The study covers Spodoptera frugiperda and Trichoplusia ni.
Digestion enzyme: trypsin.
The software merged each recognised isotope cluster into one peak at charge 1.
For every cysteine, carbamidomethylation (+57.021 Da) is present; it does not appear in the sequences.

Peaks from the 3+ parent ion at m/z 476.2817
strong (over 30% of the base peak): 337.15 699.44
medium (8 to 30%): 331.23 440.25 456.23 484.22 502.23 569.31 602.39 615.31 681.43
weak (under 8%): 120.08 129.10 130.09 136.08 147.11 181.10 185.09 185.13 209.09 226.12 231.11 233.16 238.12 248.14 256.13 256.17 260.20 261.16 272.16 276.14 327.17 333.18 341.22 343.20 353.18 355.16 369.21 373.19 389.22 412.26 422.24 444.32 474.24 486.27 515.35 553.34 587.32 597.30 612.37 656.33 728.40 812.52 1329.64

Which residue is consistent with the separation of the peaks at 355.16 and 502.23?
The difference is 147.07, which corresponds to phenylalanine (F), residue mass 147.07.

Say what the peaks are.
147.11 is y1, 260.20 is y2, 331.23 is y3, 444.32 is y4, 515.35 is y5, 602.39 is y6, 699.44 is y7, 812.52 is y8, 355.16 is b3, 502.23 is b4, 615.31 is b5, 728.40 is b6, 129.10 is y1-18, 130.09 is y1-17, 681.43 is y7-18, 341.22 is y7-18(2+), 209.09 is b2-18, 337.15 is b3-18, 484.22 is b4-18, 597.30 is b5-18, 327.17 is a3, 474.24 is a4, 587.32 is a5, 185.09 is PS internal, 185.13 is AI internal, 226.12 is PQ internal, 233.16 is FI-28 internal, 238.12 is PSA-18 internal, 248.14 is QF-28 internal, 256.13 is PSA internal, 256.17 is AIA internal, 261.16 is FI internal, 272.16 is SAI internal, 276.14 is QF internal, 343.20 is SAIA internal, 369.21 is IPSA internal, 373.19 is PQF internal, 389.22 is QFI internal, 440.25 is PSAIA internal, 486.27 is PQFI internal, 553.34 is PSAIAI internal, 120.08 is Imm-F

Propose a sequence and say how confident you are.
EPQFIIPSAIAIK
Probability: 99%

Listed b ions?
b3, b4, b5 and b6.

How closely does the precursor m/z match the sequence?
Calculated m/z: 476.2817; error: +0.1 ppm.